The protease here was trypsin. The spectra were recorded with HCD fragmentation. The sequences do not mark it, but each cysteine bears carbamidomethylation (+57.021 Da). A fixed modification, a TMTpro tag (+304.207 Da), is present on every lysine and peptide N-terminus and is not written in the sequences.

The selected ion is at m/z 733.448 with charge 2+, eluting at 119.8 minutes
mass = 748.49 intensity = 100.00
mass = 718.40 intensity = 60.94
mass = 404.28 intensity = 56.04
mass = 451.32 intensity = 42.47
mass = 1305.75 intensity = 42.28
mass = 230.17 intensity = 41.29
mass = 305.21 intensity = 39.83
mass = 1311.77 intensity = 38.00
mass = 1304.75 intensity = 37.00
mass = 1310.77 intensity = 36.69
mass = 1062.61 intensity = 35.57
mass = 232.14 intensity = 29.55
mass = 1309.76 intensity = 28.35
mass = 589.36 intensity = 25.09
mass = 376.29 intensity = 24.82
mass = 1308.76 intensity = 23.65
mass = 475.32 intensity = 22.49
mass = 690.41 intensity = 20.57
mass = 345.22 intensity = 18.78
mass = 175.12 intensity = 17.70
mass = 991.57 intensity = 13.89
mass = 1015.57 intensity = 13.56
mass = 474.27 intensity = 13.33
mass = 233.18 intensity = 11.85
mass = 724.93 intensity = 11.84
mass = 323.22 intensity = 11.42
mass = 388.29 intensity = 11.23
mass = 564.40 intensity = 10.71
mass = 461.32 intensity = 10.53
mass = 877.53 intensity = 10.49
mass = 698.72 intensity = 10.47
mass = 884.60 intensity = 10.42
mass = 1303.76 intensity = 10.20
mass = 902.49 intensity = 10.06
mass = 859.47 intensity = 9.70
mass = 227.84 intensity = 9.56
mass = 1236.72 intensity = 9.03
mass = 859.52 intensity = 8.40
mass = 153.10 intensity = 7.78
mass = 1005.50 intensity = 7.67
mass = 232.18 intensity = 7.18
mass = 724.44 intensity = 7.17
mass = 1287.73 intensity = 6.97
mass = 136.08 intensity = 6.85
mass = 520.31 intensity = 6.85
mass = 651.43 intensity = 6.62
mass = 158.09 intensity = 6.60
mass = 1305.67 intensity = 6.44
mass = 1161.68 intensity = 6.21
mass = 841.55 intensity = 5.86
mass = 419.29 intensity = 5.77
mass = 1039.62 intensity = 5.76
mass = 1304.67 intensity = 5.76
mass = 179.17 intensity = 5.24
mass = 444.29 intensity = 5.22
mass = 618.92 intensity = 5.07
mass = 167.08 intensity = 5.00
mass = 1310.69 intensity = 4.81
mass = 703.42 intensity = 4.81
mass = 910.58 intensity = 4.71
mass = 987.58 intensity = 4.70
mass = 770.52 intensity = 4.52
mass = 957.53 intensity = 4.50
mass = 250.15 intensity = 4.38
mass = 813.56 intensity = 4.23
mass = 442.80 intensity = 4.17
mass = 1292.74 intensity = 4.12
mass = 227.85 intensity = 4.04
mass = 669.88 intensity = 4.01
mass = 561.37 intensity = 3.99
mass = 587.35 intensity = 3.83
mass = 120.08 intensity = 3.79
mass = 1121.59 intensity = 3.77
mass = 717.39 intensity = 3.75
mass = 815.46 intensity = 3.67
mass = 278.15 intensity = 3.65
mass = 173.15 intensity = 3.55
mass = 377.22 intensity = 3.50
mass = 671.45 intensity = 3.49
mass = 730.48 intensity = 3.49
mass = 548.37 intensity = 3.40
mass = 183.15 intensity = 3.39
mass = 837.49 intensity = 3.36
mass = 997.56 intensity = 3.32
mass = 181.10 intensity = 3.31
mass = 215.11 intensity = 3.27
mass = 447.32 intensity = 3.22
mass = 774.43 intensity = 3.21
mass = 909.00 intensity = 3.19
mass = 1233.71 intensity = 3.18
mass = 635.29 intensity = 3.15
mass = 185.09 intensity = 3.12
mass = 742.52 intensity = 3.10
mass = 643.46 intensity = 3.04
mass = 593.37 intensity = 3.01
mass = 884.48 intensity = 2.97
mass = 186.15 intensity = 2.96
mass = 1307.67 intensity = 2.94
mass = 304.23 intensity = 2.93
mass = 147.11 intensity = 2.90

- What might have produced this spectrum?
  {"VANEPSLK": "99%"}

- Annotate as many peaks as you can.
  305.21 → whole tag
376.29 → a1
404.28 → b1
447.32 → a2
451.32 → y1
475.32 → b2
561.37 → a3
564.40 → y2
589.36 → b3
651.43 → y3
690.41 → a4
718.40 → b4
724.44 → precursor-H2O²⁺
724.93 → precursor-NH3²⁺
730.48 → y4-H2O
748.49 → y4
815.46 → b5
859.52 → y5-H2O
877.53 → y5
884.48 → b6-H2O
902.49 → b6
987.58 → a7
991.57 → y6
997.56 → b7-H2O
1015.57 → b7
1062.61 → y7

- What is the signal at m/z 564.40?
  The peak at m/z 564.40 is assigned to y2, which represents the last 2 residues (LK), charge 1+.

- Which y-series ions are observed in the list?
  y1, y2, y3, y4, y5, y6 and y7.